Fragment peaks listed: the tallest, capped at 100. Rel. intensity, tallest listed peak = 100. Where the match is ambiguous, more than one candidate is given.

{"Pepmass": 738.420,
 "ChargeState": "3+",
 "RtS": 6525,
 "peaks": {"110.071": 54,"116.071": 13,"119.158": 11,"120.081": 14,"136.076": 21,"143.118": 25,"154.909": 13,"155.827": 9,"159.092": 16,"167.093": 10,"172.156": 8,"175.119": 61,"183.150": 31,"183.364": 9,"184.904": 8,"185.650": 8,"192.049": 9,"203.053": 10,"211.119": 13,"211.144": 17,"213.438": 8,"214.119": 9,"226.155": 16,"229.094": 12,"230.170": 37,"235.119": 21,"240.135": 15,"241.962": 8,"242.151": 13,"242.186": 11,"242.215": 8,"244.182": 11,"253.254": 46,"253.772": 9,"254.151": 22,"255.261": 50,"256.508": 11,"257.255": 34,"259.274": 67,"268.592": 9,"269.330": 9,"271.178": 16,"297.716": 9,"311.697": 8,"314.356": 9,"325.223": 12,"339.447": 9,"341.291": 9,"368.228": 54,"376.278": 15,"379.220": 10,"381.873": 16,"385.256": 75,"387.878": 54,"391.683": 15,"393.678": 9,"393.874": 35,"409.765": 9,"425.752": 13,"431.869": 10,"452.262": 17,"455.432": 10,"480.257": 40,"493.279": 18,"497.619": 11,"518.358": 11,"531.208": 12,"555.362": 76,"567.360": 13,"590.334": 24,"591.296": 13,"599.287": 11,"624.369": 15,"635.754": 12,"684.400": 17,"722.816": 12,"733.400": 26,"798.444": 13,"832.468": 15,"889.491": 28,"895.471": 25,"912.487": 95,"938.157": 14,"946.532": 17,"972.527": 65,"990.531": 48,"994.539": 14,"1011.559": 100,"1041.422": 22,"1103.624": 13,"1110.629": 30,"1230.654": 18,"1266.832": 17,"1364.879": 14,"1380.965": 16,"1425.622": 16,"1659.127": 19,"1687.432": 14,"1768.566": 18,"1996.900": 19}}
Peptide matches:
* IQTHPGVVGTIVVNNEGIPIR (very high)
Modifications: none
Chemical formula: C98H165N29O29
Calculated mass: 2212.2328 Da
Explained intensity: 47%
Residues whose order the peaks leave open: I1-Q2, T3-H4, P5-V7, G17-I18, P19-I20
Interpreted peaks: imm H (110.071), y1 (175.119), int. IP-CO (183.150), int. IP (211.144), int. VN (214.119), int. NN (229.094), int. HP (235.119), b2 (242.151), int. PGV (254.151), y2-NH3 (271.178), y3-NH3 (368.228), y3 (385.256), a4 (452.262), b4 (480.257), y5 (555.362), y6 (684.400), b7 (733.400), y7 (798.444), b8 (832.468), b9 (889.491), y8-NH3 (895.471), y8 (912.487), b10-H2O (972.527), b10 (990.531), y9-NH3 (994.539), y9 (1011.559), b11 (1103.624), y10 (1110.629)

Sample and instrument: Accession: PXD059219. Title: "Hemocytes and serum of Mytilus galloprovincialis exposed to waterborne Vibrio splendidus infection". The specimen is from Mytilus galloprovincialis. Sample conditions: run type: fraction series; material: hemocytes; tmt mix: 5 control and 5 Vibrio splendidus infected pools; fraction: high pH fraction 4. Proteolysis: trypsin. Analysis was carried out on LTQ Orbitrap Elite.